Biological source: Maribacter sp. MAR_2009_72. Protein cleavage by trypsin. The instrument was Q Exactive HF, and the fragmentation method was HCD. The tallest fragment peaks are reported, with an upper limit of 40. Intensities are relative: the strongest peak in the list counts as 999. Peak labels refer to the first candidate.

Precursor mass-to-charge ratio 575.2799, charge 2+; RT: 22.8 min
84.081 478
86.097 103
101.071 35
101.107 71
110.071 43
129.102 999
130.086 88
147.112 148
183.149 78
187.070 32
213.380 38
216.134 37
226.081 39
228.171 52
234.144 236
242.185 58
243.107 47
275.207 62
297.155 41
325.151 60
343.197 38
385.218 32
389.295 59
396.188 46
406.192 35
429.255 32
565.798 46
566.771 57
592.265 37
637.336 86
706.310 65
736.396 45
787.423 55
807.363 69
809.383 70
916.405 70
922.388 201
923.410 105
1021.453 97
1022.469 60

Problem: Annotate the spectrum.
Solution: imm(K-NH3) = 84.081 | a1 = 101.107 | y1-H2O = 129.102 | y1-NH3 = 130.086 | y1 = 147.112 | y2-H2O = 216.134 | b2 = 228.171 | y2 = 234.144 | y6^2+ = 325.151 | b3 = 343.197 | y4 = 406.192 | parent-NH3^2+ = 566.771 | y5 = 592.265 | y7 = 706.310 | y8 = 807.363 | b9 = 916.405 | y9 = 922.388 | y10 = 1021.453

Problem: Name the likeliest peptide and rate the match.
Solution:
1. KVDTGGWGDSK | 99%

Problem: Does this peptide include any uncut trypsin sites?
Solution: n = 1; after K1.

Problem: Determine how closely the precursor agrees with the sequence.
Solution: The calculated m/z equals 575.2804; accordingly, the error equals -0.8 ppm.

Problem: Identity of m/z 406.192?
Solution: Identity of m/z 406.192: y4 - the last 4 residues (GDSK), charge 1+.

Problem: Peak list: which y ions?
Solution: y1, y2, y4, y5, y6, y7, y8, y9 and y10.